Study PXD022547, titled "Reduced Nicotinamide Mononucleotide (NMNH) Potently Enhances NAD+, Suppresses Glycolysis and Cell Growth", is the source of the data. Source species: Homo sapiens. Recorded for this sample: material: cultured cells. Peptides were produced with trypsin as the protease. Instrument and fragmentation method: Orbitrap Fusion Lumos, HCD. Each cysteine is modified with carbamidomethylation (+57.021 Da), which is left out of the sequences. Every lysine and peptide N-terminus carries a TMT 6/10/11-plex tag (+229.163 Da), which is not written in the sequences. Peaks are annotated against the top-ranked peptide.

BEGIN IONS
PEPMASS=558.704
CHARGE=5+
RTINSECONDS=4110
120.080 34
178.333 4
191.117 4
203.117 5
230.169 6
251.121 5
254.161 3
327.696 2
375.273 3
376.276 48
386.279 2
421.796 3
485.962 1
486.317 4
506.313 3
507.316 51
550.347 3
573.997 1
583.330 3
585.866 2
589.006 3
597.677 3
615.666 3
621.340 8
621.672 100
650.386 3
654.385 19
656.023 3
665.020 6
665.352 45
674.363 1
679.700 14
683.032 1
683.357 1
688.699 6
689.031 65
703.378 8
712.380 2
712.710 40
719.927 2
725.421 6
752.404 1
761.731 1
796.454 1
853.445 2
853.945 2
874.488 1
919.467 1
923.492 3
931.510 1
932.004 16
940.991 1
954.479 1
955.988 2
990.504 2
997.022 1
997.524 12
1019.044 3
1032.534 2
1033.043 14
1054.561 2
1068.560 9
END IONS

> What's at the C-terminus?
Lysine, written K.

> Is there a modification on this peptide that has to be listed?
The answer is no.

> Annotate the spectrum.
- immonium F, 120.080
- intact tag, 230.169
- y2^2+, 254.161
- y3^2+, 327.696
- y1, 376.276
- b3^2+, 386.279
- b4^2+, 421.796
- b9^3+, 485.962
- b5^2+, 486.317
- y2, 507.316
- b6^2+, 550.347
- b11^3+, 583.330
- b7^2+, 585.866
- b12^3+, 621.672
- b8^2+, 650.386
- y3, 654.385
- b13^3+, 665.352
- b14^3+, 689.031
- b15^3+, 712.710
- b9-17^2+, 719.927
- y4, 725.421
- b16^3+, 761.731
- y5, 796.454
- b11^2+, 874.488
- b12-17^2+, 923.492
- b12^2+, 932.004
- b13^2+, 997.524
- b14^2+, 1033.043
- b15^2+, 1068.560

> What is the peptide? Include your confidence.
1. AKLAEQAERYEDMAAFMK: 0.99

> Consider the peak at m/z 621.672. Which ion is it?
For m/z 621.672, the assignment is b12^3+: the first 12 residues (AKLAEQAERYED), charge 3+.

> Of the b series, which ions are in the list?
b3, b4, b5, b6, b7, b8, b9, b11, b12, b13, b14, b15 and b16.